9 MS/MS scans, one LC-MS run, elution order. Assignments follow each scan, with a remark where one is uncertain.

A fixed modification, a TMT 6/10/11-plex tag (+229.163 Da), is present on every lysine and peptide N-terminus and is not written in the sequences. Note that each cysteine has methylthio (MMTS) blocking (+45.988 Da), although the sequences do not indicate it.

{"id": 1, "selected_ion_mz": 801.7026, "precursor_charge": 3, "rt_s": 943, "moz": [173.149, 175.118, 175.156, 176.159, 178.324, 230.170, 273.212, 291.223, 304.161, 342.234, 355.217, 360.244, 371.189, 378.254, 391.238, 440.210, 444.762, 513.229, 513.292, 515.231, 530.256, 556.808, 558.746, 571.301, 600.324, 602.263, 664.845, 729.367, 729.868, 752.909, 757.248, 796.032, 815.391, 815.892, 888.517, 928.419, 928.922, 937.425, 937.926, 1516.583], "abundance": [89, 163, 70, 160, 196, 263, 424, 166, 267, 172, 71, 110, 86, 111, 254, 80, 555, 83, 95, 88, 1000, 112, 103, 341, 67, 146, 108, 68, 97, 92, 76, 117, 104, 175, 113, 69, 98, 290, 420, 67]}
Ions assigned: none
Assignment: no reliable match
Precursor neutral mass: 2402.086 Da

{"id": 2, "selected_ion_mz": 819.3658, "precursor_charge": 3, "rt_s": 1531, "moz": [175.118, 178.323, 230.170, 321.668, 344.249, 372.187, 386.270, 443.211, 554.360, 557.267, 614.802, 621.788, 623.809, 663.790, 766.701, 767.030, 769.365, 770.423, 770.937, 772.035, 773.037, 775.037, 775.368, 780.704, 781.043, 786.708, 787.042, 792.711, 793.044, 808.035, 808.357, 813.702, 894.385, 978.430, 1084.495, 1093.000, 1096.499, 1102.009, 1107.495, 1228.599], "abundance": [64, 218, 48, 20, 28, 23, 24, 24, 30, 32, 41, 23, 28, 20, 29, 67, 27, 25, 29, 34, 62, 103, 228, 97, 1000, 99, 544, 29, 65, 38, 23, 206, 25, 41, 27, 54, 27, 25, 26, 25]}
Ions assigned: none
Assignment: no reliable match
Precursor neutral mass: 2455.076 Da

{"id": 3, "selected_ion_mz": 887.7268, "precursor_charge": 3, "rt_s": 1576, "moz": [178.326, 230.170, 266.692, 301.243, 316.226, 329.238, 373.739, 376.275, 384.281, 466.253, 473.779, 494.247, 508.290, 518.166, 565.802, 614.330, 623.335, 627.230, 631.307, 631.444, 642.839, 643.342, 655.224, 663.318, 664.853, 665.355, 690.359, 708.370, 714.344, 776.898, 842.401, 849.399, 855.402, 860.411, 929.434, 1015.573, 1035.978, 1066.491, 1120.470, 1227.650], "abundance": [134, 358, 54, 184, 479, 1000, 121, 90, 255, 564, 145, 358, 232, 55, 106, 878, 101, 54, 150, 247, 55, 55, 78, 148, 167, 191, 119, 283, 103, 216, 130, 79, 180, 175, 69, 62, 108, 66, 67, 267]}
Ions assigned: none
Assignment: no reliable match
Precursor neutral mass: 2660.159 Da

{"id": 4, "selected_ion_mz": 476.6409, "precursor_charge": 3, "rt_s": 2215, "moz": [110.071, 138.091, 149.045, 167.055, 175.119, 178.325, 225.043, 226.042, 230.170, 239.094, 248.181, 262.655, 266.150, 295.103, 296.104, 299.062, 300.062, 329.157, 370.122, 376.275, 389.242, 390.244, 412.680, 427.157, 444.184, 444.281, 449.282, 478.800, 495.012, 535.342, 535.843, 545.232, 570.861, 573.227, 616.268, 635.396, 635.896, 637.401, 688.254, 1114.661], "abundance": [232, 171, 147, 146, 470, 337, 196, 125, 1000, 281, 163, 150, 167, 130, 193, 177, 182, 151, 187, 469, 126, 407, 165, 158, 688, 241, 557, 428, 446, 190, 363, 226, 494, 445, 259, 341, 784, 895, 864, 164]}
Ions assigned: 175.119 y1, 230.170 intact tag, 478.800 b5++, 535.342 b6++, 570.861 b7++
Assignment: GKSPQLALR
Match confidence: about even
Precursor neutral mass: 1426.901 Da

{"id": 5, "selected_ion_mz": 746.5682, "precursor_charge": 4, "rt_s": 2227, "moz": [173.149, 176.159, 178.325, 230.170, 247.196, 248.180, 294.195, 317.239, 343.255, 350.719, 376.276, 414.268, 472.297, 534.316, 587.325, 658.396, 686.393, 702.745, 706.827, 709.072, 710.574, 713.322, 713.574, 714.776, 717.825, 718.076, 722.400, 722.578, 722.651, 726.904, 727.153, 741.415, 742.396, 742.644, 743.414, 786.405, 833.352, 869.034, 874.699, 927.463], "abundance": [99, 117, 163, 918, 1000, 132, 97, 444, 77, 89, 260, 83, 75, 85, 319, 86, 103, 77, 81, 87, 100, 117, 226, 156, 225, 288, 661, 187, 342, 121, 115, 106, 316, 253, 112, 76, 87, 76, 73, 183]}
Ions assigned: none
Assignment: unknown
Precursor neutral mass: 2982.244 Da

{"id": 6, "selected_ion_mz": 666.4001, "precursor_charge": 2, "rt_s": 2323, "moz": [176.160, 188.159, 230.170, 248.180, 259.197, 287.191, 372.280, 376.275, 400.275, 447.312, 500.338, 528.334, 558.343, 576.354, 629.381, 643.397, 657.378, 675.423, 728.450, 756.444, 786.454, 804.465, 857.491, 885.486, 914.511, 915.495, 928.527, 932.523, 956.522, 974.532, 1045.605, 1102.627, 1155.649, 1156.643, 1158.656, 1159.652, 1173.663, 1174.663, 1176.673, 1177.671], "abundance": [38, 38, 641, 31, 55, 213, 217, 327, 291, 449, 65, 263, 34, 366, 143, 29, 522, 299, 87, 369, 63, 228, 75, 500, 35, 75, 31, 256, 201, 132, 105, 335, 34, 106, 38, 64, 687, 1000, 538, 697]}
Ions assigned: 230.170 intact tag, 259.197 a1, 287.191 b1, 372.280 a2, 376.275 y1, 400.275 b2, 447.312 y2, 500.338 a3, 528.334 b3, 558.343 y3-H2O, 576.354 y3, 629.381 a4, 657.378 b4, 675.423 y4, 728.450 a5, 756.444 b5, 786.454 y5-H2O, 804.465 y5, 857.491 a6, 885.486 b6, 914.511 y6-H2O, 915.495 y6-NH3, 928.527 a7, 932.523 y6, 956.522 b7, 1045.605 y7
Assignment: GLQEVEAK
Match confidence: almost certain
Calculated mass: 1330.7862 Da
Cleavages seen: 7 of 7
Source protein: Obscurin (Obscn, A2AAJ9)
Protein's organism: Mus musculus
Precursor neutral mass: 1330.786 Da

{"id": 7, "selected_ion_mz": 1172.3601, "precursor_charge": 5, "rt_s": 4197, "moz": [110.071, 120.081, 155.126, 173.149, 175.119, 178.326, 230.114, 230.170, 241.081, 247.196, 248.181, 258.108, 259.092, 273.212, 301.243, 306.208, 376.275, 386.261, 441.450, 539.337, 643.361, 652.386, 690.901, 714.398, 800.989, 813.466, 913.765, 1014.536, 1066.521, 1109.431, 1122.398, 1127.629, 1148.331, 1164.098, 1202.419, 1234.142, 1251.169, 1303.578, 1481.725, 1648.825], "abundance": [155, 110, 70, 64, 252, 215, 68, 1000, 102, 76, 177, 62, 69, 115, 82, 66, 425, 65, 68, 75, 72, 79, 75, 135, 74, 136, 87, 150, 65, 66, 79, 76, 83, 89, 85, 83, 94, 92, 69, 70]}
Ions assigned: none
Assignment: not identified
Precursor neutral mass: 5856.764 Da

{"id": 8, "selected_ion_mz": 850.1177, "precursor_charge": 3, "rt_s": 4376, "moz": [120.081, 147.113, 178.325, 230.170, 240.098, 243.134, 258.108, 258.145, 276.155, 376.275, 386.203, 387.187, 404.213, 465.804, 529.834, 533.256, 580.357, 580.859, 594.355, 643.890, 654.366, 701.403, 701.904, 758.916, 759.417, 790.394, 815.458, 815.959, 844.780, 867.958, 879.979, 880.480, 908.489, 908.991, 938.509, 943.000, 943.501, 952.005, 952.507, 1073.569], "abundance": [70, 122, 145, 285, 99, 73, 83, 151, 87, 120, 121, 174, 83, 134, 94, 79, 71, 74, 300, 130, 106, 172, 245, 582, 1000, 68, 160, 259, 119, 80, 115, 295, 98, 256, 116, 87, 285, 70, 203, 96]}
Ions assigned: none
Assignment: no confident match
Precursor neutral mass: 2547.331 Da

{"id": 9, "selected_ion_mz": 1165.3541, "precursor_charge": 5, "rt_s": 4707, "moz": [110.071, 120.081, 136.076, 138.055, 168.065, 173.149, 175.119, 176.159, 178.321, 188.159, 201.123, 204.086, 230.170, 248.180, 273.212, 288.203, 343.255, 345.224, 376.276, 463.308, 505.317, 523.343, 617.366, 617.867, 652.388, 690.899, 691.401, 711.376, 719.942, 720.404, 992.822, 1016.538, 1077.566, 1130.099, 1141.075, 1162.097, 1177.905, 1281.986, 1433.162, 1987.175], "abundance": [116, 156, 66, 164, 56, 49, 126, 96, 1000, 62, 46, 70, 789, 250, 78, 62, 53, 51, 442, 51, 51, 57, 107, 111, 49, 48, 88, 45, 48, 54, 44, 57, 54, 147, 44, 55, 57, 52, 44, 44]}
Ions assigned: none
Assignment: no peptide assigned
Precursor neutral mass: 5821.734 Da

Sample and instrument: The material is from Mus musculus. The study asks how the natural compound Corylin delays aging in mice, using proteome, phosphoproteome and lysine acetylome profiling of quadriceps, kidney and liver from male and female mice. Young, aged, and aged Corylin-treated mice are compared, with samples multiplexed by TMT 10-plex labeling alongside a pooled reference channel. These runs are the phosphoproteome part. Recorded for this sample: strain: C57BL/6J; material: quadriceps muscle; extract: TiO2 phosphopeptide enrichment (acetyl-lysine flow-through); sex: female; mixed groups: young, aged, aged + Corylin, pooled reference. Digestion enzyme: trypsin. Instrument: Orbitrap Fusion Lumos.